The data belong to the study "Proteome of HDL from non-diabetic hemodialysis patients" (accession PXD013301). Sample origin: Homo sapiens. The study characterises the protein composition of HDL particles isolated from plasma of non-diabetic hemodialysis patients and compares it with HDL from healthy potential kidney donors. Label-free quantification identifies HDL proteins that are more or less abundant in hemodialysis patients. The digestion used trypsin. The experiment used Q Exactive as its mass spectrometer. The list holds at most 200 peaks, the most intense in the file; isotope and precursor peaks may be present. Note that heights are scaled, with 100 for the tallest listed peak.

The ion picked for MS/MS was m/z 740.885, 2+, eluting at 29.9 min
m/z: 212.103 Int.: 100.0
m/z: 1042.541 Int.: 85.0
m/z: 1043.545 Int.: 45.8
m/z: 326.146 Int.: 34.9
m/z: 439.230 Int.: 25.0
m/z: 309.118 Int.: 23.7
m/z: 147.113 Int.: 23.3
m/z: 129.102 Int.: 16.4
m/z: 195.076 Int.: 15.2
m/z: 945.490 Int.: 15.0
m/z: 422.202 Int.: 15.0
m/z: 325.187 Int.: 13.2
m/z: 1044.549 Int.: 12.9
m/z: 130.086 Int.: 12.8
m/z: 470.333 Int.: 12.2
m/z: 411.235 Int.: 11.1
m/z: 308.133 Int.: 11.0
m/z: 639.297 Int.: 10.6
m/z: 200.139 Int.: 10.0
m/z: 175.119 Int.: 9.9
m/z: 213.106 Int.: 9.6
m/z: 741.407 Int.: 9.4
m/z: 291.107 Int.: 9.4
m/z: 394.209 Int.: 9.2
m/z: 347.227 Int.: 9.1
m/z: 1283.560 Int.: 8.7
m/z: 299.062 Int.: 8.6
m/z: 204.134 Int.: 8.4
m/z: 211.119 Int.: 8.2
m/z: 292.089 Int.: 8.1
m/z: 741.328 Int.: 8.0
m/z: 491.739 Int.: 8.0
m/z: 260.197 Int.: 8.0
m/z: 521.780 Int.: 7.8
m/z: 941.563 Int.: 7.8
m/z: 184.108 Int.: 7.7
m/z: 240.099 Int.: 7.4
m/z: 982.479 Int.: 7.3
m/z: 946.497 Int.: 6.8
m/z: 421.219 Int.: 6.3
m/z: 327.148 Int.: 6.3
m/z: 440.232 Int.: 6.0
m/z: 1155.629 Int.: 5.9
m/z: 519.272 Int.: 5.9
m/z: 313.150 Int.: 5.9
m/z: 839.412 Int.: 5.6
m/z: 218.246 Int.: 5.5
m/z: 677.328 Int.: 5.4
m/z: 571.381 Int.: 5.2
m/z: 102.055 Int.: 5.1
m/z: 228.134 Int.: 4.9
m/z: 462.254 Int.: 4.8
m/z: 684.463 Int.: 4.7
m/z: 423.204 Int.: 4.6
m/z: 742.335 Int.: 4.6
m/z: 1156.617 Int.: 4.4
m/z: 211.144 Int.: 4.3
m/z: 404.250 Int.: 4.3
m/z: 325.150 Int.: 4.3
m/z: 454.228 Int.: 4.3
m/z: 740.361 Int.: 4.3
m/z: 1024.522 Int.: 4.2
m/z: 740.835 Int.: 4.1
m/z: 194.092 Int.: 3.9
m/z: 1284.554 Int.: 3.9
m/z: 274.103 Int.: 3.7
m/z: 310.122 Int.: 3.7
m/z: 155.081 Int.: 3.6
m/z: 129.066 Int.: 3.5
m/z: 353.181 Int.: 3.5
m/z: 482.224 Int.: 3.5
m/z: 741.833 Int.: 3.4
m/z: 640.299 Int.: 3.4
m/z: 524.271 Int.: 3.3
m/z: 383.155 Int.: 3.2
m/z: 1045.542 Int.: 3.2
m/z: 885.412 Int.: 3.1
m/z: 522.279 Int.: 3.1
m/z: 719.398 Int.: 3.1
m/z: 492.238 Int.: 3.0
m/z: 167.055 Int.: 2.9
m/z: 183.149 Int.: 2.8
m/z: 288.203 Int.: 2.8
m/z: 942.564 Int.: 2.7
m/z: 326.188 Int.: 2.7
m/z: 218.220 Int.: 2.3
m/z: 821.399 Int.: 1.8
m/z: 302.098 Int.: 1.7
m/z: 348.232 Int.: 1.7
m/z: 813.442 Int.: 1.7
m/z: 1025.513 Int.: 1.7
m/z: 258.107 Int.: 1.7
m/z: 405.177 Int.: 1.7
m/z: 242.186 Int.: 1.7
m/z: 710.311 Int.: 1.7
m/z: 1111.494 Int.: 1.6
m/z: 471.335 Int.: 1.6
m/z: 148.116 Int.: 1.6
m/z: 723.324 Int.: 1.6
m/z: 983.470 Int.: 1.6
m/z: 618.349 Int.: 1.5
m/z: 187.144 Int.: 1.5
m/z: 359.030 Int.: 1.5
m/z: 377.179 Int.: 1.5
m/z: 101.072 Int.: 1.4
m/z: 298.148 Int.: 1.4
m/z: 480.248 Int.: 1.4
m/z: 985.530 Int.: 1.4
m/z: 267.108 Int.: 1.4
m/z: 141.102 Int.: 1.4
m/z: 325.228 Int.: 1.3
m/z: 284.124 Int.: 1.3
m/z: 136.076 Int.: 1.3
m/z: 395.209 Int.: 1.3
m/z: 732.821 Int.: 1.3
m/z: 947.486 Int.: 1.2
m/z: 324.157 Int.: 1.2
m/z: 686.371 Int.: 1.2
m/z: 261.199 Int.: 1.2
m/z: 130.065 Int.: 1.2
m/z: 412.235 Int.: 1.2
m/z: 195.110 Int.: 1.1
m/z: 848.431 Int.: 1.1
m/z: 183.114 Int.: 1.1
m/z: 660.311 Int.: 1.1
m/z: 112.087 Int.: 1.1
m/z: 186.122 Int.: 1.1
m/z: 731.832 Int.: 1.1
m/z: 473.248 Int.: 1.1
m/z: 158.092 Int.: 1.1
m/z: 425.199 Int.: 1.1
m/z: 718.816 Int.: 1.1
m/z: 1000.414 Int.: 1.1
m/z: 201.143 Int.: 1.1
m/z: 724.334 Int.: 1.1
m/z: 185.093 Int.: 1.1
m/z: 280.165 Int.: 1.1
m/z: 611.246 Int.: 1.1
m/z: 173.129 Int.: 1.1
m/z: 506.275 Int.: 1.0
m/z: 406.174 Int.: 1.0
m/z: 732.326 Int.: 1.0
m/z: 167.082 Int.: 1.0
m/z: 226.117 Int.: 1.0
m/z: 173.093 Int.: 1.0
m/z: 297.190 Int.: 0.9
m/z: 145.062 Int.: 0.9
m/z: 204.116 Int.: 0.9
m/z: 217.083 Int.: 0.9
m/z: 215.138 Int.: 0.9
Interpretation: NPNLPPETVD[+57.0215]SLK (65%) or something else (35%)
Fragment annotation: 147.113 (y1 +K), 260.197 (y2 +L), 347.227 (y3 +S), 519.272 (y4 +D[+57.0215]), 618.349 (y5 +V), 719.398 (y6 +T), 848.431 (y7 +E), 945.490 (y8 +P), 473.248 (y8^2), 1042.541 (y9 +P), 521.780 (y9^2), 1155.629 (y10 +L), 212.103 (b2 +NP), 326.146 (b3 +N), 439.230 (b4 +L), 129.102 (y1-H2O), 130.086 (y1-NH3), 242.186 (y2-H2O), 1024.522 (y9-H2O), 194.092 (b2-H2O), 195.076 (b2-NH3), 308.133 (b3-H2O), 309.118 (b3-NH3), 421.219 (b4-H2O), 422.202 (b4-NH3), 184.108 (a2), 298.148 (a3), 411.235 (a4), 183.149 (LP-CO internal), 200.139 (NL-CO internal), 211.144 (LP internal), 228.134 (NL internal), 324.157 (PPE internal), 325.187 (PNL internal), 524.271 (PPETV internal), 102.055 (imm E), 148.116 (y1+i), 201.143 (NL-CO internal+i), 213.106 (b2+i), 261.199 (y2+i), 310.122 (b3-NH3+i), 326.188 (PNL internal+i), 327.148 (b3+i), 348.232 (y3+i), 412.235 (a4+i), 423.204 (b4-NH3+i), 440.232 (b4+i), 522.279 (y9^2+i), 946.497 (y8+i), 1043.545 (y9+i), 1044.549 (y9+2i)